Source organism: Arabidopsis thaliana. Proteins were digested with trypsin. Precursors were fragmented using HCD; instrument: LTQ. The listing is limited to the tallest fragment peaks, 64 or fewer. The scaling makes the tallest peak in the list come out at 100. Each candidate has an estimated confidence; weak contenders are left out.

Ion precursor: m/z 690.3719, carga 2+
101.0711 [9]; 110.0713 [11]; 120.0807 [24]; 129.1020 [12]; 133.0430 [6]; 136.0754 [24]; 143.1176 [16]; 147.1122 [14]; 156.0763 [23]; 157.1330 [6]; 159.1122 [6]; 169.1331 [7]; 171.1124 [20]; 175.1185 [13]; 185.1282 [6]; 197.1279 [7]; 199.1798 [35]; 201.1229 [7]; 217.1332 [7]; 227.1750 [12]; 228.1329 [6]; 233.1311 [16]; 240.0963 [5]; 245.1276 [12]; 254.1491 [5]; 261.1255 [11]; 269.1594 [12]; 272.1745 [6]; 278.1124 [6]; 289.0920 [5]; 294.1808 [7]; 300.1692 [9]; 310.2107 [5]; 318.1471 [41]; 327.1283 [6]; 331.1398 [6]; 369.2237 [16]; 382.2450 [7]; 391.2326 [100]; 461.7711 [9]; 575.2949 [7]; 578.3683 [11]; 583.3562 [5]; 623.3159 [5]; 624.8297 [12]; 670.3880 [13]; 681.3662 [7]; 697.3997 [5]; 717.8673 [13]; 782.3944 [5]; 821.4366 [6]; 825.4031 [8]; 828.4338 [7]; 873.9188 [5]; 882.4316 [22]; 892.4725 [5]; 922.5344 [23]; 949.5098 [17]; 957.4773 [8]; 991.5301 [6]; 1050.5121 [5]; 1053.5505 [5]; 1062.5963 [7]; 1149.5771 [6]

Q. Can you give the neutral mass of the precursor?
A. The m/z less the proton mass (1.00728), all multiplied by 2, is 1378.729 Da.

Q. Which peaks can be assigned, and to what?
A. b3 (318.1471), y1 (156.0763), b2 (171.1124), y9 (949.5098), a2 (143.1176), y2 (269.1594), H immonium (110.0713), y5 (578.3683), Q immonium (101.0711), y3 (382.2450), y10 (1062.5963), prec-H2O²⁺ (681.3662), y7 (821.4366), internal-PVI (310.2107), y8 (892.4725), b3-CH4SO (254.1491)

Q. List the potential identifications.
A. GIM[Oxidation]LGADQPVILH - firm, 99%